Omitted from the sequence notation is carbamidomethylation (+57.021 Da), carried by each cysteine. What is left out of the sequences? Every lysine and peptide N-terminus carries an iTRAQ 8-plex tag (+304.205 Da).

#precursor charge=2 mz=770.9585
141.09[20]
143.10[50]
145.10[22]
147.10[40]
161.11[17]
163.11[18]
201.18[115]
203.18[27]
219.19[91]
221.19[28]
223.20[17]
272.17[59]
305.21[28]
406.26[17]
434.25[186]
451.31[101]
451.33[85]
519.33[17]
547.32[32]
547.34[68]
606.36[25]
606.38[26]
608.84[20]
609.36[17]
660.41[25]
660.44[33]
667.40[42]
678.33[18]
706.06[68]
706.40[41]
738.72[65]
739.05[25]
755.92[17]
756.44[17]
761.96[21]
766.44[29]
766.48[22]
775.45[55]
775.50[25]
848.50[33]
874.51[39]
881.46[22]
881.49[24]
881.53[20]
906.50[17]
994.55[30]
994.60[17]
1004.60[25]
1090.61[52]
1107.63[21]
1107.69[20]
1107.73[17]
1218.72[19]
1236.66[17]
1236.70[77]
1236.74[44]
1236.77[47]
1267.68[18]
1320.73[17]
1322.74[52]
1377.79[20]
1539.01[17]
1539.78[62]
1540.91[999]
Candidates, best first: {"EIIDVTDK": "95%"}
Mods: only the fixed ones | Elemental formula: C54[13C]14H117N15[15N]2O22 | Matched intensity: 49% | Bonds covered: 6 of 7 | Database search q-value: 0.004 | Neutral mass: 1539.902 Da | Order not fixed by the main ion series: T6-D7
Fragment annotation: 406.26: a1, 434.25: b1, 451.33: y1, 547.34: b2, 660.44: b3, 667.40: y3, 761.96: parent-H2O(2+), 775.45: b4, 874.51: b5, 881.49: y5, 994.55: y6, 1090.61: b7, 1540.91: parent

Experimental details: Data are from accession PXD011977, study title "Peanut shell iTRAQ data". The sample comes from Arachis hypogaea. Sample conditions: run type: fraction series; material: shell; extract: high-pH reversed-phase peptide fraction; itraq channels: mixed treatment conditions. Digested with trypsin. Instrument used: TripleTOF 5600.